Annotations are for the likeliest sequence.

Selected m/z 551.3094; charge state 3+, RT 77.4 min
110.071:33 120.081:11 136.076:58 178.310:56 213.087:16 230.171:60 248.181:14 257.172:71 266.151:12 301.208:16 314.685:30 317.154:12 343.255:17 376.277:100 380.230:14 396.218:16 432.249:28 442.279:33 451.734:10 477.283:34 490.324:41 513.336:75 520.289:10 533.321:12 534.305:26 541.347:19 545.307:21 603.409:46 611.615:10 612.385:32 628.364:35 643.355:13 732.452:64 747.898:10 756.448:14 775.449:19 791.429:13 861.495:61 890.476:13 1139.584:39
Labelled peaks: 110.071 is Imm-H, 120.081 is Imm-F, 136.076 is Imm-Y, 230.171 is intact tag, 257.172 is y2++, 314.685 is y3++, 343.255 is b1, 376.277 is y1, 396.218 is y4++, 451.734 is y5-H2O++, 490.324 is b2, 513.336 is y2, 545.307 is parent-H2O+++, 603.409 is b3, 628.364 is y3, 732.452 is b4, 791.429 is y4, 861.495 is b5, 1139.584 is b7
Top candidate: (tmt)-LFLEEYDHK(tmt)
P(correct): 99%
Molecular formula: C72[13C]8H120N14[15N]2O21; Calculated monoisotopic mass: 1650.9023 Da; Mass error: +2.5 ppm; Share of listed intensity explained: 66%; Bonds covered: 8 of 8; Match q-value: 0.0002; Observed mass: 1650.906 Da; Residues whose order the peaks leave open: none

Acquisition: The sample was obtained from Arabidopsis thaliana. Recorded for this sample: strain: Col-4; material: seedlings; genotype: wild type; medium: half-strength Murashige and Skoog, 1% sucrose, agar; fraction: 5. Digestion was done with trypsin. The spectra come from Orbitrap Fusion Lumos, and fragmentation was by HCD.